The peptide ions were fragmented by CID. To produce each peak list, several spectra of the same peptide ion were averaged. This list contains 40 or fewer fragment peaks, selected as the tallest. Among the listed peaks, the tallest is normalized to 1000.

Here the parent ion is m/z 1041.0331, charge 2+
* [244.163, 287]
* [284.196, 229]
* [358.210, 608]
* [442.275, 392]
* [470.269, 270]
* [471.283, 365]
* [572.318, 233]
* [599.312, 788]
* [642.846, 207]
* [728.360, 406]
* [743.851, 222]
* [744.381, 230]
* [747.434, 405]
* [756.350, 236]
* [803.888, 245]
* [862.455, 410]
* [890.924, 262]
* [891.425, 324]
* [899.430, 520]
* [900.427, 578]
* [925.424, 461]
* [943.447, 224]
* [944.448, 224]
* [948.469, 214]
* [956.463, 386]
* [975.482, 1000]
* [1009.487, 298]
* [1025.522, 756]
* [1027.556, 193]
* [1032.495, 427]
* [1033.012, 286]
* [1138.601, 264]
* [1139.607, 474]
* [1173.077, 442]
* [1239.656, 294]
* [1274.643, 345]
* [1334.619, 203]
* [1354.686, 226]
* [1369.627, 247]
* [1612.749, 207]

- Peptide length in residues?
  17 residues.

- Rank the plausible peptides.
  AVIWEENTLYDYLLNPK 0.99

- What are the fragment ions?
  599.312 → b5
1025.522 → y8
358.210 → y3
899.430 → y14 2+
925.424 → b8-H2O
1032.495 → parent-NH3 2+
862.455 → y7
728.360 → b6
747.434 → y6
442.275 → a4
471.283 → y4
891.425 → y14-NH3 2+ iso1
1239.656 → y10
244.163 → y2
1033.012 → parent-NH3 2+ iso1
470.269 → b4
1138.601 → y9
890.924 → y14-NH3 2+
284.196 → b3
943.447 → b8
944.448 → b8 iso1
1334.619 → b11

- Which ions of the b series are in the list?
  b3, b4, b5, b6, b8 and b11.

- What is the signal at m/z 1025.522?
  The ion at m/z 1025.522 is y8, corresponding to the last 8 residues (YDYLLNPK), charge 1+.

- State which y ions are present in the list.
  y2, y3, y4, y6, y7, y8, y9, y10 and y14.